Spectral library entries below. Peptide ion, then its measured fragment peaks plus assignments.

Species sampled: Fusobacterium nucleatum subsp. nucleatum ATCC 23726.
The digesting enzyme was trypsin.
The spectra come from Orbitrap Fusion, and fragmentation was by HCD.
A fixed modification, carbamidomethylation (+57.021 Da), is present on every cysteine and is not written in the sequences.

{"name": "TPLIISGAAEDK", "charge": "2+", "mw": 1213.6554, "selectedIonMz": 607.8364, "peaks": [[120.081, 38], [129.102, 20, "y(1)-H2O"], [130.086, 9, "y(1)-NH3"], [136.076, 60], [147.113, 20, "y(1)"], [155.082, 6], [165.103, 5], [171.113, 42, "a(2)"], [183.150, 34, "int PL-CO"], [199.108, 44, "b(2)"], [199.181, 22, "int LI-CO"], [201.087, 5, "int AE"], [201.124, 6, "int IS"], [204.135, 15], [211.144, 46, "int PL"], [216.098, 10, "int SGA"], [226.119, 32], [227.176, 12, "int LI"], [233.165, 7], [234.145, 12], [235.108, 5], [243.109, 6], [244.130, 6, "y(2)-H2O"], [261.160, 12], [262.140, 36, "y(2)"], [276.135, 7], [283.145, 36], [287.136, 16, "int SGAA"], [294.182, 19, "b(3)-H2O"], [303.203, 16], [311.139, 5], [312.193, 90, "b(3)"], [316.114, 6, "int AED"], [324.229, 24, "int PLI"], [325.188, 14], [329.183, 7, "int ISGA"], [347.230, 7], [373.173, 20, "y(3)-H2O"], [382.210, 6], [391.183, 18, "y(3)"], [397.282, 15, "a(4)"], [398.167, 7], [400.220, 7], [407.267, 5, "b(4)-H2O"], [416.179, 11], [425.277, 20, "b(4)"], [444.174, 5], [462.221, 29, "y(4)"], [528.315, 36], [529.264, 7], [531.206, 10], [533.258, 11, "y(5)"], [590.279, 33, "y(6)"], [644.289, 6], [659.301, 6, "y(7)-H2O"], [659.358, 5], [677.312, 90, "y(7)"], [773.399, 6], [774.400, 7], [790.395, 100, "y(8)"], [884.434, 5], [885.440, 7], [903.479, 55, "y(9)"], [1016.564, 24, "y(10)"]]}
Probability: 99%

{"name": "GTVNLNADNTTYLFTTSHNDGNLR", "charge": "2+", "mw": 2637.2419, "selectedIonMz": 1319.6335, "peaks": [[159.077, 6, "b(2)"], [173.455, 61], [175.119, 27, "y(1)"], [183.113, 7], [200.140, 15, "int NL-CO"], [214.119, 22, "int VN"], [228.134, 21, "int NL"], [240.134, 24, "b(3)-H2O"], [258.145, 8, "b(3)"], [285.156, 7, "int GNL"], [288.203, 8, "y(2)"], [299.139, 16], [325.152, 8], [327.135, 12], [351.166, 7], [353.220, 6], [354.178, 8, "b(4)-H2O"], [355.163, 7, "b(4)-NH3"], [368.194, 11], [372.188, 18, "b(4)"], [424.219, 11], [440.251, 18], [457.279, 8, "a(5)"], [459.268, 100, "y(4)"], [467.261, 10, "b(5)-H2O"], [468.245, 8, "b(5)-NH3"], [485.274, 16, "b(5)"], [574.297, 12, "y(5)"], [670.351, 9, "b(7)"], [688.338, 25, "y(6)"], [735.933, 7], [752.429, 10], [825.397, 38, "y(7)"], [875.466, 11], [909.487, 8], [912.429, 43, "y(8)"], [925.483, 10], [926.475, 7], [956.507, 9], [1013.475, 42, "y(9)"], [1087.633, 9], [1105.482, 12], [1114.523, 69, "y(10)"], [1140.623, 7], [1261.592, 64, "y(11)"], [1301.524, 7], [1306.731, 8], [1350.721, 8], [1358.665, 12], [1359.663, 13, "b(13)-H2O"], [1374.676, 36, "y(12)"], [1391.717, 15], [1451.749, 16], [1453.769, 33], [1470.850, 16], [1537.737, 29, "y(13)"], [1638.792, 15, "y(14)"], [1684.818, 9], [1739.818, 12], [1740.843, 9], [1748.909, 24], [1836.829, 7], [1853.889, 11, "y(16)"], [1968.914, 7, "y(17)"]]}
Probability: 99%

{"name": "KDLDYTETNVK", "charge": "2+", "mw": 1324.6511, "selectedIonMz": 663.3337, "peaks": [[129.102, 100, "y(1)-H2O"], [130.086, 24, "y(1)-NH3"], [136.076, 11, "immonium Y"], [143.081, 11], [147.113, 46, "y(1)"], [161.092, 8], [171.077, 17], [173.129, 25], [173.454, 26], [175.119, 12], [186.124, 7, "int NV-CO"], [189.087, 8], [199.108, 11], [201.124, 15], [209.092, 11], [214.119, 11, "int NV"], [216.098, 14, "int TN"], [226.119, 32, "b(2)-H2O"], [227.103, 14, "b(2)-NH3"], [231.098, 9, "int TE"], [244.129, 27, "b(2)"], [246.182, 20, "y(2)"], [254.114, 27], [258.145, 7], [261.156, 9], [272.124, 29], [339.203, 12, "b(3)-H2O"], [343.198, 11, "y(3)-NH3"], [344.146, 10, "int DLD"], [357.214, 17, "b(3)"], [360.225, 18, "y(3)"], [362.136, 6, "int DYT-H2O"], [377.184, 6], [380.146, 6, "int DYT"], [426.236, 6], [434.240, 9], [444.247, 7, "y(4)-NH3"], [454.231, 6, "b(4)-H2O"], [461.273, 32, "y(4)"], [472.241, 16, "b(4)"], [545.258, 7], [590.317, 12, "y(5)"], [592.227, 6], [635.305, 8, "b(5)"], [647.352, 12], [654.824, 8, "p-NH3++"], [691.364, 22, "y(6)"], [736.352, 7, "b(6)"], [748.407, 9], [789.925, 6], [798.932, 19], [826.479, 6], [847.383, 6, "b(7)-H2O"], [854.428, 29, "y(7)"], [865.396, 10, "b(7)"], [937.554, 7], [938.554, 7], [948.433, 8, "b(8)-H2O"], [954.575, 29], [966.444, 11, "b(8)"], [969.454, 29, "y(8)"], [1080.487, 15, "b(9)"], [1082.538, 20, "y(9)"], [1197.565, 24, "y(10)"]]}
Probability: 99%

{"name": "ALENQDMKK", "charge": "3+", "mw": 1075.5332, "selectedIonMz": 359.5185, "peaks": [[104.053, 7, "immonium M"], [110.071, 14], [112.087, 5], [115.087, 5], [120.081, 6], [129.066, 7], [129.097, 6], [129.102, 100, "y(1)-H2O"], [130.086, 25, "y(1)-NH3"], [132.077, 5], [136.076, 15], [139.050, 6], [140.070, 5], [141.066, 5], [143.118, 16], [147.113, 16, "y(1)"], [149.157, 7], [149.162, 7], [149.167, 17], [149.173, 23], [149.179, 12], [149.184, 11], [149.190, 8], [155.081, 5], [157.134, 69, "a(2)"], [158.093, 5], [168.066, 5], [169.061, 8], [171.076, 5], [173.450, 19], [175.119, 35], [180.102, 46], [181.061, 13], [185.128, 11, "b(2)"], [187.144, 5], [195.076, 6], [199.072, 9], [203.103, 15], [209.056, 9], [213.087, 6], [215.139, 16], [226.082, 24], [226.119, 8], [227.067, 5], [231.098, 6], [243.109, 9], [244.093, 9], [260.143, 9], [265.141, 6], [275.208, 12, "y(2)"], [278.153, 5], [303.214, 44], [324.083, 6], [329.170, 7], [389.109, 6], [406.249, 14, "y(3)"], [418.242, 6], [435.112, 5], [457.253, 29], [505.291, 5], [521.276, 7, "y(4)"], [529.273, 5], [546.300, 14], [632.308, 15, "y(5)-NH3"]]}
Probability: 99%

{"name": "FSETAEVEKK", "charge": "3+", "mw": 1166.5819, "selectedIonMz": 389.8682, "peaks": [[110.071, 26], [120.081, 100, "immonium F"], [126.055, 5], [127.087, 10], [129.102, 49, "y(1)-H2O"], [130.086, 18, "y(1)-NH3"], [136.076, 8], [144.066, 4], [145.097, 5], [147.113, 32, "y(1)"], [149.170, 5], [149.177, 4], [154.050, 5], [156.077, 7], [162.091, 4], [167.118, 3], [171.077, 7], [173.092, 6], [175.090, 4], [175.119, 7], [181.134, 7], [185.092, 5], [185.129, 5], [189.087, 20], [191.118, 4], [199.071, 3], [201.087, 6], [201.124, 5], [207.113, 8, "a(2)"], [213.087, 5], [215.139, 8], [217.082, 12], [225.098, 13], [240.135, 17], [243.134, 5], [257.198, 3, "y(2)-H2O"], [258.145, 10], [266.114, 3], [266.161, 10], [275.208, 12, "y(2)"], [276.156, 7], [284.124, 4, "int ETA-H2O"], [284.172, 14], [286.130, 5], [300.119, 5], [302.135, 6, "int ETA"], [304.141, 7], [322.151, 5], [340.162, 5], [343.234, 5], [353.219, 3], [371.204, 10], [371.230, 5], [386.240, 7, "y(3)-H2O"], [404.251, 6, "y(3)"], [418.723, 5], [450.246, 5], [454.266, 20], [468.256, 20], [472.277, 25], [503.319, 6, "y(4)"], [632.362, 6, "y(5)"], [703.398, 4, "y(6)"], [804.446, 4, "y(7)"]]}
Probability: 99%

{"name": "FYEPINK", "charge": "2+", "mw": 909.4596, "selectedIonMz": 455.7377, "peaks": [[101.071, 10], [102.055, 6, "immonium E"], [120.081, 100, "immonium F"], [129.066, 6], [129.102, 23, "y(1)-H2O"], [130.086, 10, "y(1)-NH3"], [136.076, 64, "immonium Y"], [145.097, 2], [147.113, 18, "y(1)"], [155.082, 3], [157.134, 25], [173.092, 2], [181.097, 3], [183.113, 2], [183.149, 12, "int PI-CO"], [185.129, 5], [187.072, 2], [199.108, 3, "int EP-CO"], [209.092, 9, "int EP-H2O"], [210.088, 3], [211.144, 8, "int PI"], [226.119, 12], [227.103, 2, "int EP"], [228.098, 2], [228.135, 4, "int IN"], [235.108, 2], [243.146, 4, "y(2)-H2O"], [244.129, 11, "y(2)-NH3"], [250.119, 4], [258.109, 3], [260.197, 4], [261.088, 2], [261.156, 40, "y(2)"], [262.140, 10], [265.119, 5, "int YE-CO"], [270.145, 2], [278.114, 9], [283.145, 42, "a(2)"], [293.114, 7, "int YE"], [294.182, 8], [311.140, 4, "b(2)"], [322.177, 4], [325.187, 9, "int PIN"], [326.171, 4], [332.125, 2], [334.140, 4], [343.198, 2], [349.151, 10], [365.219, 4], [374.240, 6, "y(3)"], [375.224, 4], [391.198, 4], [407.266, 2], [446.262, 4], [453.282, 2, "y(4)-H2O"], [471.293, 27, "y(4)"], [582.325, 12, "y(5)-H2O"], [593.330, 5], [600.335, 3, "y(5)"], [610.327, 2], [652.367, 3], [664.367, 4], [724.370, 4], [763.398, 3, "y(6)"]]}
Probability: 99%